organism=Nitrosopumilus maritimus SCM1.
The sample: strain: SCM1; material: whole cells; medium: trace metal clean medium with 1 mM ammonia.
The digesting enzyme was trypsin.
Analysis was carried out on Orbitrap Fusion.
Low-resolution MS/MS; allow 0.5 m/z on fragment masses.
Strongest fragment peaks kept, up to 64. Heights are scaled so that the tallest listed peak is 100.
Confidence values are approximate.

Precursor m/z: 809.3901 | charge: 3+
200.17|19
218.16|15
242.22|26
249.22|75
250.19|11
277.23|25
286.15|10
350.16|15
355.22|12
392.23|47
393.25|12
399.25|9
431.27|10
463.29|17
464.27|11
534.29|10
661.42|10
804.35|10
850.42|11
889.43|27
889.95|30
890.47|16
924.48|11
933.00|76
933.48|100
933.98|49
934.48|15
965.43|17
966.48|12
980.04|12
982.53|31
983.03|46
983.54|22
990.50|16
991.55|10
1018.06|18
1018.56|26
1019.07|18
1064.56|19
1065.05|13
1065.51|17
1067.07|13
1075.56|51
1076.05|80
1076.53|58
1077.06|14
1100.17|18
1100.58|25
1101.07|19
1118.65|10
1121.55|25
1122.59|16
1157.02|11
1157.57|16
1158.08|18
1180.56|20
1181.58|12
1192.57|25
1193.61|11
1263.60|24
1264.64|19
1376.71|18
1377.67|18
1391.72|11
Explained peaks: 218.16 y2 +AK, 431.27 y4 +NV, 661.42 y6 +TE, 990.50 y9 +DDV, 1118.65 y10 +K, 1391.72 y12 +SW, 804.35 y14²⁺ +NT, 889.43 y16²⁺ +GN, 933.00 y17²⁺ +S, 982.53 y18²⁺ +V, 1018.06 y19²⁺ +A, 1075.56 y20²⁺ +D, 1157.02 y21²⁺ +Y, 277.23 b2 +LY, 392.23 b3 +D, 463.29 b4 +A, 200.17 y2-H2O, 1100.58 y10-H2O, 249.22 a2, 534.29 a5, 393.25 b3 M+1, 991.55 y9 M+1
Interpretation: LYDAVSGNNTSWKDDVTENVAK [very strong]
Mods: none; Formula: C104H160N28O39; Calculated mass: 2425.1397 Da; Intensity explained: 36%; Bond coverage: 13 of 21; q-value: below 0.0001; Protein match: Cytidyltransferase-like domain-containing protein (Nmar_0252, A9A320); Taxon: Nitrosopumilus maritimus; Neutral mass: 2425.148 Da; Order taken from the database: G7-N8, N9-T10, S11-W12, D14-V16, T17-E18, N19-V20, A21-K22